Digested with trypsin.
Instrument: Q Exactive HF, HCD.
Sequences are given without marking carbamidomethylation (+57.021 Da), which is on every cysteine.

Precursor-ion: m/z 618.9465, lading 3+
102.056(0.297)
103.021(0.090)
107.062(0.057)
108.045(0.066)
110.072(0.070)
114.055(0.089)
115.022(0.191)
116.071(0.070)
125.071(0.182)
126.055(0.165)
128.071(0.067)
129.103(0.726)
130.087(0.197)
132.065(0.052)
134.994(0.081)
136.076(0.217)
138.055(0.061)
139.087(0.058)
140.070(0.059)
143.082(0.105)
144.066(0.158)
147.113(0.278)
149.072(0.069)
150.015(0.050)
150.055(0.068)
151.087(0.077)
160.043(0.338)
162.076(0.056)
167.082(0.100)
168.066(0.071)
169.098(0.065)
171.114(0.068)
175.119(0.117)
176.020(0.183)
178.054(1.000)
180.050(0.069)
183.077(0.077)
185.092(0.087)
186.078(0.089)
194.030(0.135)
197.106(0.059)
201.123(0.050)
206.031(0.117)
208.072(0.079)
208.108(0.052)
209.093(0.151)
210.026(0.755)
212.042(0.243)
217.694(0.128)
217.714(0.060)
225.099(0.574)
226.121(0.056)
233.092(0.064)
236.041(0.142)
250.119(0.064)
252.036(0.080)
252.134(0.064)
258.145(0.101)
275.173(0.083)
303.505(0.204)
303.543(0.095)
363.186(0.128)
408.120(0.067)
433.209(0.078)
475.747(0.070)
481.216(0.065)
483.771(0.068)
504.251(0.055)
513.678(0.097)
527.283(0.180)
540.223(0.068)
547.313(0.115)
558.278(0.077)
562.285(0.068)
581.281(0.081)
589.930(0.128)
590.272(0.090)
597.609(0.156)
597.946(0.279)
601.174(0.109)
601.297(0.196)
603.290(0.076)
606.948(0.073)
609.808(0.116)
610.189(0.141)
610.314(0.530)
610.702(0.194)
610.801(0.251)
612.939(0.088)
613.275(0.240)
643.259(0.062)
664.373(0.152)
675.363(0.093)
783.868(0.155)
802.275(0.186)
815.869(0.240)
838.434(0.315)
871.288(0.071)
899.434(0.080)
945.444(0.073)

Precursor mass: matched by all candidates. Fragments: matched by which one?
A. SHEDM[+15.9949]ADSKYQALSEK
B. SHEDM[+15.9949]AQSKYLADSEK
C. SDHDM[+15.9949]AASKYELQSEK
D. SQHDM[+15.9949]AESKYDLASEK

Selected: A, SHEDM[+15.9949]ADSKYQALSEK. The matched b and y ions number 10 for A, 4 for B, 2 for C and 3 for D.

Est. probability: 99%
Ions assigned: [(102.056, "E immonium"), (110.072, "H immonium"), (129.103, "y1-H2O"), (130.087, "y1-NH3"), (136.076, "Y immonium"), (147.113, "y1"), (197.106, "a2"), (225.099, "b2"), (258.145, "y2-H2O"), (363.186, "y3"), (483.771, "y8++"), (527.283, "y9++"), (547.313, "y5"), (597.609, "prec-CH4SO+++"), (597.946, "prec-CH4SO+++ M+1"), (612.939, "prec-H2O+++"), (613.275, "prec-NH3+++"), (675.363, "y6"), (783.868, "y14-CH4SO++"), (802.275, "b7"), (815.869, "y14++"), (838.434, "y7"), (871.288, "b8-H2O")]